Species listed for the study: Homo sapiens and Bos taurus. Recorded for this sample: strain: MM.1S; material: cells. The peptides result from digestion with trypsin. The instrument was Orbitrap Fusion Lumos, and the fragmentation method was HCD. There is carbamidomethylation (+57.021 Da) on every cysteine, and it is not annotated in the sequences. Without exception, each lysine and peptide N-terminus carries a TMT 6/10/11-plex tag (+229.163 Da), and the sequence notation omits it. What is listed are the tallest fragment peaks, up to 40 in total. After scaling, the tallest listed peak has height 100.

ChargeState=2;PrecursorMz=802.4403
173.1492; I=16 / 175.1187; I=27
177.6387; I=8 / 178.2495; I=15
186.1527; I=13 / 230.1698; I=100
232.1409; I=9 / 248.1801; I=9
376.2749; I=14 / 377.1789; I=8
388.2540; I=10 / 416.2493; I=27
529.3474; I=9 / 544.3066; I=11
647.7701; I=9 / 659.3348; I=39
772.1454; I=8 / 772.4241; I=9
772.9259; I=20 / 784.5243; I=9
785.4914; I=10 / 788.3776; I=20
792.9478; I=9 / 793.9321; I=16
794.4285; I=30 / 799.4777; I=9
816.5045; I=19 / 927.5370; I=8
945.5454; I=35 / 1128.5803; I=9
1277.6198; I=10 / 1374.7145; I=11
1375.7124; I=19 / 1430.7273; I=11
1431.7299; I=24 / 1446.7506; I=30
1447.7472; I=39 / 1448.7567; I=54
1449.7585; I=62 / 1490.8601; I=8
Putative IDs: {"WQDEHKFR": "99%"}
Molecular formula: C68[13C]8H112N18[15N]2O18
Calculated monoisotopic mass: 1602.8673 Da
Matched intensity: 40%
Cleavages seen: 5 of 7
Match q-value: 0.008
Protein match: MOB kinase activator 3A (MOB3A, Q96BX8)
Species: Homo sapiens
Stretches of unproven order: H5-F7
Interpreted peaks: 175.1187 [y1]; 230.1698 [cleaved tag]; 388.2540 [a1]; 416.2493 [b1]; 544.3066 [b2]; 659.3348 [b3]; 788.3776 [b4]; 793.9321 [p-17^2]; 799.4777 [y4-17]; 816.5045 [y4]; 927.5370 [y5-18]; 945.5454 [y5]